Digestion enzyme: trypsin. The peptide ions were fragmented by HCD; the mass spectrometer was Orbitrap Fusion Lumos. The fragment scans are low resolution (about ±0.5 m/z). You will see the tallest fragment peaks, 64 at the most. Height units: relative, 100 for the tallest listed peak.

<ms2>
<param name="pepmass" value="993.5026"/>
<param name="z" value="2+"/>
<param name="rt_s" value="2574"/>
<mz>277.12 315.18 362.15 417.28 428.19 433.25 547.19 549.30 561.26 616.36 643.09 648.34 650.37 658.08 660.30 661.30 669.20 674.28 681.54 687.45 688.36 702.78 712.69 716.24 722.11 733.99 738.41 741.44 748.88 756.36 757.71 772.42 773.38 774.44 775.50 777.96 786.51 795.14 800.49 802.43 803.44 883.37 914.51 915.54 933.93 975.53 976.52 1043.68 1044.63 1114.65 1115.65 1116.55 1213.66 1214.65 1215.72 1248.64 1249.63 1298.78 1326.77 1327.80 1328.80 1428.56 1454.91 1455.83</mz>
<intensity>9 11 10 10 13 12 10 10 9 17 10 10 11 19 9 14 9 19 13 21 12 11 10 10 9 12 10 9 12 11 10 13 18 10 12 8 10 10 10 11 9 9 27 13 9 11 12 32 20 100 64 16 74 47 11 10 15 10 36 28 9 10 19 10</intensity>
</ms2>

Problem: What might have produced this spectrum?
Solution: {"VDMDAQLVAENIAAQLER": "firm, 99%"}

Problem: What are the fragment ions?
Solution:
y(3): 417.28
a(4): 433.25
y(5): 616.36
b(6): 660.30
y(6): 687.45
y(6) iso1: 688.36
b(7)-NH3: 756.36
b(7): 773.38
b(7) iso1: 774.44
y(7): 800.49
y(8): 914.51
y(8) iso1: 915.54
y(9): 1043.68
y(9) iso1: 1044.63
y(10): 1114.65
y(10) iso1: 1115.65
y(11): 1213.66
y(11) iso1: 1214.65
y(12): 1326.77
y(12) iso1: 1327.80
y(13): 1454.91
y(13) iso1: 1455.83

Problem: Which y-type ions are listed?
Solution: y3, y5, y6, y7, y8, y9, y10, y11, y12 and y13.

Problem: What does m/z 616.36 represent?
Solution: The ion observed at m/z 616.36 is y(5). It represents the last 5 residues (AQLER), charge 1+.

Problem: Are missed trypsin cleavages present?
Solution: No, none.